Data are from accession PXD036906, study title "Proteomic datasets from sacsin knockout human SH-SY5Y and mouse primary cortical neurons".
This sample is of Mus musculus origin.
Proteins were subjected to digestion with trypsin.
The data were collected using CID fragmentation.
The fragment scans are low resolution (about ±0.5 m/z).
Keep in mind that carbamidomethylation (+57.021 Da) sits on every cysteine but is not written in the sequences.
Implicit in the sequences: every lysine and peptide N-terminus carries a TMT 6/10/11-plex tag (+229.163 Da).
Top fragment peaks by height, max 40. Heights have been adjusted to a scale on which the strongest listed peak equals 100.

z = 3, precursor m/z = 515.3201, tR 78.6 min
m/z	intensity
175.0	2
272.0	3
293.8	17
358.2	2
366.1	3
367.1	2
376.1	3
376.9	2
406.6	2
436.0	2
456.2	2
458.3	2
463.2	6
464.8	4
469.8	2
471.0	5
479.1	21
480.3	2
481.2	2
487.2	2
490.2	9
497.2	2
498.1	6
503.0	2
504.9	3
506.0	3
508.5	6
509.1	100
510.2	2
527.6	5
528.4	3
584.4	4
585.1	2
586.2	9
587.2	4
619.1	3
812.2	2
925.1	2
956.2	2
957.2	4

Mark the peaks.
- y1, 376.1
- b5^2, 406.6
- b2, 456.2
- b6^2, 463.2
- y2, 490.2
- precursor-H2O^3, 509.1
- b3, 584.4
- y3, 619.1

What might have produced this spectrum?
  LLQLDLENK (prob. 99%)

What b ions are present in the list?
b2, b3, b5 and b6.

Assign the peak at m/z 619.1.
You are looking at y3 at m/z 619.1, which corresponds to the last 3 residues (ENK), charge 1+.

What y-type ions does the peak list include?
y1, y2 and y3.